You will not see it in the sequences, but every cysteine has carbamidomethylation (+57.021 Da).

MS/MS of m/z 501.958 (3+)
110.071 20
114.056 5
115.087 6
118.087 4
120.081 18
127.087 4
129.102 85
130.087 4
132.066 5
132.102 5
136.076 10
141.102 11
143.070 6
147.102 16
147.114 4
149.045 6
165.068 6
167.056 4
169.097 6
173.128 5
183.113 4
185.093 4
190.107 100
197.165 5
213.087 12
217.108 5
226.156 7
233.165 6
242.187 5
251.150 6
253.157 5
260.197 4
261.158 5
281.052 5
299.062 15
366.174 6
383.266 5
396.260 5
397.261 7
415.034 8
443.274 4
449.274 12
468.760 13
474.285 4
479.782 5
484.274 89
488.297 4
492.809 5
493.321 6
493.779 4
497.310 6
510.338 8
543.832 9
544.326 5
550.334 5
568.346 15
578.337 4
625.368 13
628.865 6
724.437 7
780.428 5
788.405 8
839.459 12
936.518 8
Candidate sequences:
* APKVTAPDVDLHLK: secure
Chemical formula: C68H114N18O20
Share of listed intensity explained: 35%
Backbone bonds with an ion: 11 of 13
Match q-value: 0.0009
Species: Homo sapiens
Neutral mass: 1502.852 Da
Order not fixed by the main ion series: A1-P2, K3-V4
Fragment annotation: y1-H2O at 129.102; immonium H at 110.071; b6 at 568.346; y5 at 625.368; y8^2 at 468.760; y7 at 839.459; a2 at 141.102; y4 at 510.338; y8 at 936.518; y6 at 724.437; y3 at 397.261; b5 at 497.310; b2 at 169.097; y4-NH3 at 493.321; y2-H2O at 242.187; b8 at 780.428; b6-H2O at 550.334; b4 at 396.260; y1 at 147.114; y1-NH3 at 130.087; y2 at 260.197

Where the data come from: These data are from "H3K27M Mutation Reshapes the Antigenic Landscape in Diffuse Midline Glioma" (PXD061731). The material is from Homo sapiens. The study asks how the H3K27M histone mutation shapes HLA class I peptide presentation in paediatric diffuse midline glioma. Patient-derived H3K27M-mutant cell lines and isogenic lines with the mutant allele knocked out were profiled by immunopeptidomics, basal and after IFN-gamma stimulation. This subset holds the untreated BT245 parental and knockout samples, each as two acetonitrile fraction pools. Recorded for this sample: strain: BT245; material: cells; genotype: H3K27M knockout (mutant H3F3A allele disrupted); health: diffuse midline glioma, H3K27-altered; treatment: untreated; medium: tumour stem medium; extract: HLA class I immunoprecipitation (W6/32). The samples were not digested with a protease. Fragment spectra were generated by HCD and measured on Orbitrap Exploris 480.